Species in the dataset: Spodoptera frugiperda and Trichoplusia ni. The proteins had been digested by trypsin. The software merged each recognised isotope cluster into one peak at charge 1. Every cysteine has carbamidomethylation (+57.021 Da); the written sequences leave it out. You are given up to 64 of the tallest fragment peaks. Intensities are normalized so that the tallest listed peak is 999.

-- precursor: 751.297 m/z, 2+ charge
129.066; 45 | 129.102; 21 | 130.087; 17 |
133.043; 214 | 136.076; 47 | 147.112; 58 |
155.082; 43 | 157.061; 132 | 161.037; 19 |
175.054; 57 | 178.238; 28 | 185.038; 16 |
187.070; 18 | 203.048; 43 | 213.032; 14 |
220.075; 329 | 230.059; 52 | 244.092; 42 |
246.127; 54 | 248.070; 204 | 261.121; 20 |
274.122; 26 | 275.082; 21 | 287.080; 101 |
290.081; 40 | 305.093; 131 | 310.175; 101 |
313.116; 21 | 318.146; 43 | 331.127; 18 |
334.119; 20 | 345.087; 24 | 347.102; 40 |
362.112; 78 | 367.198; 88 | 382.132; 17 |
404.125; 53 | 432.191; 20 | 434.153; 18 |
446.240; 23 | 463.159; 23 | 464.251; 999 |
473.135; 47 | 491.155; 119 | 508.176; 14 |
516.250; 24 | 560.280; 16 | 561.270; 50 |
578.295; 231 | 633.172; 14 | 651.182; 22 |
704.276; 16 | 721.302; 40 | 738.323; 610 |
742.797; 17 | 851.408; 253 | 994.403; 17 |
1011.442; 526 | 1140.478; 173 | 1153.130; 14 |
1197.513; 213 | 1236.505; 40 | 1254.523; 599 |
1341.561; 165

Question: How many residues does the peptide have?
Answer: A total of 13 residues.

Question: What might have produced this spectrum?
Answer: CSGGECICNPGYK 99%

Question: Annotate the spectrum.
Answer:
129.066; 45 none | 129.102; 21 y1-H2O | 130.087; 17 y1-NH3 |
133.043; 214 a1 | 136.076; 47 immonium Y | 147.112; 58 y1 |
155.082; 43 int PG | 157.061; 132 none | 161.037; 19 none |
175.054; 57 none | 178.238; 28 none | 185.038; 16 none |
187.070; 18 int GE | 203.048; 43 none | 213.032; 14 none |
220.075; 329 a2 | 230.059; 52 b2-H2O | 244.092; 42 int GGE |
246.127; 54 int CI-CO | 248.070; 204 b2 | 261.121; 20 none |
274.122; 26 int CI | 275.082; 21 int CN | 287.080; 101 b3-H2O |
290.081; 40 int EC | 305.093; 131 b3 | 310.175; 101 y2 |
313.116; 21 none | 318.146; 43 int PGY | 331.127; 18 int SGGE |
334.119; 20 a4 | 345.087; 24 none | 347.102; 40 int GEC |
362.112; 78 b4 | 367.198; 88 y3 | 382.132; 17 none |
404.125; 53 int GGEC | 432.191; 20 int NPGY | 434.153; 18 int CIC |
446.240; 23 y4-H2O | 463.159; 23 a5 | 464.251; 999 y4 |
473.135; 47 none | 491.155; 119 b5 | 508.176; 14 none |
516.250; 24 none | 560.280; 16 none | 561.270; 50 y5-NH3 |
578.295; 231 y5 | 633.172; 14 b6-H2O | 651.182; 22 b6 |
704.276; 16 none | 721.302; 40 y6-NH3 | 738.323; 610 y6 |
742.797; 17 none | 851.408; 253 y7 | 994.403; 17 y8-NH3 |
1011.442; 526 y8 | 1140.478; 173 y9 | 1153.130; 14 none |
1197.513; 213 y10 | 1236.505; 40 y11-H2O | 1254.523; 599 y11 |
1341.561; 165 y12

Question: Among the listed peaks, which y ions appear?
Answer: y1, y2, y3, y4, y5, y6, y7, y8, y9, y10, y11 and y12.